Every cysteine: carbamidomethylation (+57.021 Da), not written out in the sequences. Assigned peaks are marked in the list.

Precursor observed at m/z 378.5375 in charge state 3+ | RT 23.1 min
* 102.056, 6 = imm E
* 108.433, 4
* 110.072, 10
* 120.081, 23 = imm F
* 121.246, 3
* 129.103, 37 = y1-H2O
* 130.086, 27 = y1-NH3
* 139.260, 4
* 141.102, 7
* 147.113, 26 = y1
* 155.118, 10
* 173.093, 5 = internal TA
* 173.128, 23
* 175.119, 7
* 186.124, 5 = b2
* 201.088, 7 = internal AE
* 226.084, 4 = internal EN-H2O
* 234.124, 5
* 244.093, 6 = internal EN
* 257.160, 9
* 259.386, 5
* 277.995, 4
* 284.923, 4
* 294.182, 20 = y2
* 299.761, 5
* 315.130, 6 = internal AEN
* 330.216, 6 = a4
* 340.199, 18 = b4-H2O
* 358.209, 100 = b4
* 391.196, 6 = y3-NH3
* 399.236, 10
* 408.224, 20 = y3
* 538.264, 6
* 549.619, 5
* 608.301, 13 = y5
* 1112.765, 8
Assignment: KGTAPAAENFK 0.99
Chemical formula: C50H80N14O16
Error: +2.6 ppm
Explained intensity: 72%
Protein match: Endo-1,4-beta-xylanase (TPE_0521, S5ZKA9)
Protein positions: 185-195
Measured neutral mass: 1132.591 Da
Order taken from the database: K1-G2, T3-A4, P5-A6, A7-E8

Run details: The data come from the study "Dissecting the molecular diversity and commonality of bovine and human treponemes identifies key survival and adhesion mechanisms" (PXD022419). Conditions of this sample: organism: Treponema pedis; material: cell pellet. Peptides were produced with trypsin as the protease. Data acquired on Q Exactive.